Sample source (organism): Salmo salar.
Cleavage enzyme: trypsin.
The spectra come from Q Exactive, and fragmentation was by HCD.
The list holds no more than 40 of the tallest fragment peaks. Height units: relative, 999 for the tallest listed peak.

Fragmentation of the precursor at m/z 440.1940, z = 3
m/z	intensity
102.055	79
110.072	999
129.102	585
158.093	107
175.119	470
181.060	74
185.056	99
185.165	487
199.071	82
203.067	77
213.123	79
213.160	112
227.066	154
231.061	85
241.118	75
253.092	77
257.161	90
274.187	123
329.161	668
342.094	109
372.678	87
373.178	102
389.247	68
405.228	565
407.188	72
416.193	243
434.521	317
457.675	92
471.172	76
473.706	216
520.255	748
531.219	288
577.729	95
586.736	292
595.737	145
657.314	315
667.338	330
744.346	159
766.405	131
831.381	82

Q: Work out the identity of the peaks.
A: 102.055 = E immonium | 110.072 = H immonium | 158.093 = y(1)-NH3 | 175.119 = y(1) | 185.056 = int. DS-H2O | 203.067 = int. DS | 231.061 = int. DD | 241.118 = b(2)-NH3 | 253.092 = int. HD | 257.161 = y(2)-NH3 | 274.187 = y(2) | 329.161 = y(5)++ | 372.678 = y(6)++ | 405.228 = y(3) | 407.188 = y(7)-H2O++ | 416.193 = y(7)++ | 434.521 = parent-NH3+++ | 457.675 = b(8)++ | 471.172 = b(4)-NH3 | 473.706 = y(8)++ | 520.255 = y(4) | 531.219 = y(9)++ | 586.736 = y(10)-H2O++ | 595.737 = y(10)++ | 657.314 = y(5) | 744.346 = y(6) | 831.381 = y(7)

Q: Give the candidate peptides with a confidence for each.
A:
#1 KEDDSSHDMVR	99%

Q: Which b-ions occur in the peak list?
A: b8.

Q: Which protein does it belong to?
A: EGF-like domain-containing protein (LOC106606371, A0A1S3S0Q1), residues 323 to 333.

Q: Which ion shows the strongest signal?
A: The ion at m/z 110.072 is H immonium, corresponding to the immonium ion of histidine.

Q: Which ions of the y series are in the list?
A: y1, y2, y3, y4, y5, y6, y7, y8, y9 and y10.